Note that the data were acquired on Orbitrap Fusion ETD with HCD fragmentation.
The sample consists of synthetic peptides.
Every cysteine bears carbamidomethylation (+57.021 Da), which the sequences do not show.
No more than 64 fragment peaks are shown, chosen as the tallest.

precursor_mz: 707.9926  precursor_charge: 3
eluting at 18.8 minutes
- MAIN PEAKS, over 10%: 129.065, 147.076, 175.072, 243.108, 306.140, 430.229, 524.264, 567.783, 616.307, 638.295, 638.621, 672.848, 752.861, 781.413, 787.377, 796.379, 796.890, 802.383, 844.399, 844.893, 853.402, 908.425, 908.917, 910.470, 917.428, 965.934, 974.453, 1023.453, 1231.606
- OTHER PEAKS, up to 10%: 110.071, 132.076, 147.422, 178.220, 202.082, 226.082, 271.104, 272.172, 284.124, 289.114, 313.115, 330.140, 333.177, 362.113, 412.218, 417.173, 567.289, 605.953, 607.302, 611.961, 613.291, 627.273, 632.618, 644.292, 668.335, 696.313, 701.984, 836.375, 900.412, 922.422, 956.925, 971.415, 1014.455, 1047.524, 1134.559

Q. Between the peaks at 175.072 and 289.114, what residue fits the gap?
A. Gap of 114.042 observed, consistent with residue mass 114.043 for asparagine (N).

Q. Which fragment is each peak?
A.
| m/z | ion |
|---|---|
| 333.177 | y3 |
| 430.229 | y4 |
| 567.289 | y5 |
| 668.335 | y6 |
| 781.413 | y7 |
| 910.470 | y8 |
| 1047.524 | y9 |
| 524.264 | y9^2 |
| 1134.559 | y10 |
| 567.783 | y10^2 |
| 1231.606 | y11 |
| 616.307 | y11^2 |
| 672.848 | y12^2 |
| 752.861 | y13^2 |
| 796.379 | y14^2 |
| 853.402 | y15^2 |
| 917.428 | y16^2 |
| 611.961 | y16^3 |
| 974.453 | y17^2 |
| 175.072 | b2 |
| 289.114 | b3 |
| 417.173 | b4 |
| 412.218 | y4-18 |
| 607.302 | y11-18^2 |
| 787.377 | y14-18^2 |
| 844.399 | y15-18^2 |
| 844.893 | y15-17^2 |
| 908.425 | y16-18^2 |
| 908.917 | y16-17^2 |
| 965.934 | y17-17^2 |
| 271.104 | b3-18 |
| 147.076 | a2 |
| 701.984 | prec-18^3 |
| 202.082 | internal SN |
| 243.108 | internal NQ |
| 284.124 | internal PGE |
| 330.140 | internal SNQ |
| 362.113 | internal NSC |
| 110.071 | H immonium |
| 796.890 | y14^2 M+1 |

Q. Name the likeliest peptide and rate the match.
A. SSNQNSCLPSHELTHPGEK
Assignment confidence: 99%
Next best: none found